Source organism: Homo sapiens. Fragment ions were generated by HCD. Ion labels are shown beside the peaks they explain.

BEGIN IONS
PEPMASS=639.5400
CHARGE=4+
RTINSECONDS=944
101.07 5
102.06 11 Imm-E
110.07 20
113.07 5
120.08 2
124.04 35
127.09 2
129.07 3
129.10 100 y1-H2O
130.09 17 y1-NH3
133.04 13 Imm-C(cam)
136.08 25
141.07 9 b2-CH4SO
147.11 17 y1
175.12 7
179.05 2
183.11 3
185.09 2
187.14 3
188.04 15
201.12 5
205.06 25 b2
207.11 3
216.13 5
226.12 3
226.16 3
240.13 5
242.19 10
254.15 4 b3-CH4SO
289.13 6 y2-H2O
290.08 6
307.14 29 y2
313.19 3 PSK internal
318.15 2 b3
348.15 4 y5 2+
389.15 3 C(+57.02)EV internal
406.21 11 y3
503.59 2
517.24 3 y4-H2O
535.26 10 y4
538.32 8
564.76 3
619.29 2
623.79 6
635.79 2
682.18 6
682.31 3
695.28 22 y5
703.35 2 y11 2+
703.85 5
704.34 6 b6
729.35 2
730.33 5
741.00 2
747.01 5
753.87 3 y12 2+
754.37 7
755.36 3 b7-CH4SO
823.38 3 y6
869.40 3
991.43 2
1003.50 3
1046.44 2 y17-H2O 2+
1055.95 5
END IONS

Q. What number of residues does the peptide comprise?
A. It contains 21 residues.

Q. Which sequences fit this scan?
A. GM(+15.99)LKEEDDDTERLPSKC(+57.02)EVC(+57.02)K 0.99

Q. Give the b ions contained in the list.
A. b2, b3 and b6.

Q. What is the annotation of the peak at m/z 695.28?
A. m/z 695.28 is y5: the last 5 residues (CEVCK), charge 1+.

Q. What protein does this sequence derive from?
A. Protein canopy homolog 4 (CNPY4, Q8N129), residues 22 to 42.

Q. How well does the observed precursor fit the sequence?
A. The mass error is -1.6 ppm, as the calculated m/z is 639.5410.